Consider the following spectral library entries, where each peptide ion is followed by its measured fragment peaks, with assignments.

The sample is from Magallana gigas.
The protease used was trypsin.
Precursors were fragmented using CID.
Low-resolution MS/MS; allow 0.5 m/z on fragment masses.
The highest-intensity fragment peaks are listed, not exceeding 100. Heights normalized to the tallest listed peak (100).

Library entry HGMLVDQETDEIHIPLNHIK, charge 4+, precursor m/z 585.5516
244.14 6
255.44 3
326.20 3 b3
327.20 3
361.41 4
373.06 4
439.20 23 b4
440.25 4 b4 13C
446.96 7
455.97 13 b8++
457.09 2
477.47 6
497.02 5
506.31 4
511.57 3
514.39 7
515.25 3
521.90 3
528.63 4
534.55 9
537.66 3
538.33 41 b5
539.38 11 b5 13C
540.38 3
542.72 9
543.71 2
546.29 3
551.48 9
557.37 22
558.33 3
561.19 3
563.33 18
565.24 3
566.24 2
567.32 6
568.30 8
569.26 4
570.40 5
572.58 20
573.53 5
574.14 18
575.19 3
576.10 8
576.93 63
578.18 3
579.40 3
590.11 8
595.80 16
601.71 13
607.39 3
608.20 4
619.43 3
628.99 4
638.49 13
647.17 4
653.38 16 b6
654.41 8 b6 13C
656.58 3
664.93 19 y11++
665.59 14
678.94 3
682.26 6
682.97 3
707.32 4
711.96 13
713.29 3
714.51 3
715.71 100 y12++
716.62 10
721.52 11 y6
722.46 4 y6 13C
735.08 5
739.35 5
740.14 4
744.29 3
761.45 16
762.12 5
762.78 4
771.20 19
772.22 4
778.15 3
780.19 54 y13++
781.39 11
782.52 3
785.76 3
801.01 4
821.09 3
826.37 4
827.07 4
835.34 13
836.20 6
844.20 10 y14++
845.13 2
875.18 4
883.96 5
884.61 5
892.84 11
893.50 4
901.75 11 y15++
910.45 3 b8
Match confidence: very high, 99%

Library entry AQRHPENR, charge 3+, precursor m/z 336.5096
199.16 1
215.87 2
227.17 2
233.31 16
247.26 10 b4++
249.51 5
258.30 100 y4++
289.26 8 y2
313.22 6
319.40 1
325.10 14
326.96 2
331.00 2
346.31 1
356.37 3 b3
360.42 4 b6++
396.45 1
404.98 6 y6++
417.68 3
418.37 7 y3
419.26 1 y3 13C
426.51 3
451.49 1
460.48 1
468.99 3 y7++
476.35 2 b4-NH3
493.33 30 b4
494.33 6 b4 13C
515.35 11 y4
516.36 2 y4 13C
Match confidence: very high, 99%

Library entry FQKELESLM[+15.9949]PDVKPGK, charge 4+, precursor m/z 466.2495
165.25 3
213.15 5
259.21 5
264.83 35 y5++
276.08 12 b2
301.27 20 y3
302.27 3
309.87 19
323.56 8
324.37 3
356.50 6
361.89 8
363.36 11 y10+++
365.54 4
368.79 3
370.70 23 y7++
371.39 11
374.37 11
379.39 7
388.37 21 b6++
409.45 3
417.66 5
423.05 4
424.16 4
429.65 4
431.90 7
435.34 6
437.21 3
438.32 4
441.24 4
442.00 4
444.49 34 y8++
445.53 8
446.21 16
448.22 7
449.37 10
450.52 25
451.56 6
452.50 3
453.29 18
454.02 6
454.70 5
455.34 3
456.94 18
457.79 100
459.42 5
460.14 5
479.57 9
488.06 5
488.91 4
500.72 11 y9++
501.59 4
508.52 4
512.27 8
513.07 5
515.16 5
518.12 5
523.96 21
526.82 5
528.45 8 y5
529.92 73 y14+++
533.23 10 b4
534.17 4 b4 13C
535.31 4
539.53 3
542.41 3
544.56 91 y10++
545.61 12
548.25 18
549.26 12
552.83 8
553.74 6
555.54 14
556.61 3
560.91 10
561.98 10 b9++
566.92 46
572.28 5
572.96 13
576.81 8
577.46 17
578.61 4
583.82 4
600.11 14
605.66 3
609.09 25 y11++
610.22 3
611.39 4
612.55 4
644.41 7
645.41 3
646.44 6 b5
658.83 4
659.48 4
665.46 4
667.86 6
668.50 4
740.45 24 y7
741.55 11 y7 13C
775.45 6 b6
Match confidence: very high, 99%

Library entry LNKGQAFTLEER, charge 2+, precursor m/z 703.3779
226.06 5
243.17 1
287.20 1
299.19 3
304.25 22 y2
305.25 1
321.38 3
338.35 4 b3-H2O
339.35 4
356.23 4 b3
378.22 2
395.33 2 b4-H2O
396.37 2 b4-NH3
404.38 2
413.40 4 b4
433.32 8 y3
506.43 2
510.26 1
517.43 2
523.60 2
524.46 3 b5-NH3
532.47 2
538.50 2
539.47 2
541.36 9 b5
546.51 8
547.41 2
556.39 8
557.36 3
574.38 3
581.31 4
590.05 100 y10++
594.29 2
595.40 4 b6-NH3
612.42 11 b6
613.32 2 b6 13C
616.57 2
621.06 2
629.67 4
630.53 3
638.57 5
639.54 4
642.29 2
643.45 5
644.51 2
646.83 11 y11++
647.43 31 y5
648.43 4 y5 13C
651.66 2
652.53 13
657.44 1
666.73 2
667.53 2
670.89 6
671.61 7
677.33 5
678.11 2
681.67 2
684.50 5
685.88 36
686.49 15
688.38 2
691.20 2
694.84 94 p-H2O++
695.54 16
741.26 1
742.40 2 b7-NH3
746.54 1
758.96 2
759.57 6 b7
760.56 3 b7 13C
763.33 4
764.49 2
777.56 2
778.33 1
790.39 2
794.47 29 y6
795.42 7 y6 13C
843.47 2
860.54 4 b8
865.47 35 y7
866.54 9 y7 13C
875.49 3
973.42 5
974.62 2
975.52 2
976.57 3 y8-NH3
993.50 16 y8
994.61 5 y8 13C
1033.61 3 y9-NH3
1050.53 98 y9
1051.59 31 y9 13C
1084.59 2 b10-H2O
1085.53 5 b10-NH3
1086.64 2 b10-NH3 13C
1102.58 14 b10
1103.53 6 b10 13C
1178.65 6 y10
1179.70 3 y10 13C
1231.58 6
Match confidence: very high, 99%

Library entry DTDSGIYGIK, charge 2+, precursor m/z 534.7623
175.17 1
189.08 5 a2
199.15 2
217.13 12 b2
288.28 2
314.23 6 b3-H2O
317.26 9 y3
332.10 5 b3
369.46 2
383.26 2
389.38 4
401.23 5 b4-H2O
409.38 2
413.23 2
417.90 2
419.16 10 b4
450.95 7
456.12 2
458.13 2 b5-H2O
468.25 3
470.36 1
474.30 2
475.48 2
476.28 3 b5
477.37 3
480.36 16 y4
485.38 2
491.63 2
495.07 2
497.05 4
498.28 2
501.19 5
502.72 9
503.87 2
506.05 3
507.66 5
508.57 3
510.33 4
512.61 4
513.74 3
514.99 4
516.15 12
516.86 27
517.48 2
518.67 4
521.14 2
522.65 5
523.48 2
525.72 100 p-H2O++
526.52 5
527.66 2
550.25 7
550.88 4
552.39 4
553.32 3
554.42 2
571.21 5 b6-H2O
572.23 2 b6-H2O 13C
574.54 2
575.47 2
589.29 6 b6
590.44 3 b6 13C
593.60 3
602.94 2
626.10 2
629.71 3
634.45 1
635.61 1
637.32 2
640.18 5
641.14 1
650.43 22 y6
656.47 4
660.29 4
661.49 2
666.42 2
670.11 2
672.84 2
687.67 2
700.29 4
701.27 2
719.44 3 y7-H2O
723.43 3
724.47 2
734.31 5 b7-H2O
737.48 24 y7
738.38 1 y7 13C
751.49 4
752.33 5 b7
791.25 2
802.60 2
809.30 2
820.65 3
834.46 2 y8-H2O
852.49 59 y8
864.52 5
886.51 2
900.50 2
904.47 11 b9-H2O
922.38 17 b9
Match confidence: very high, 99%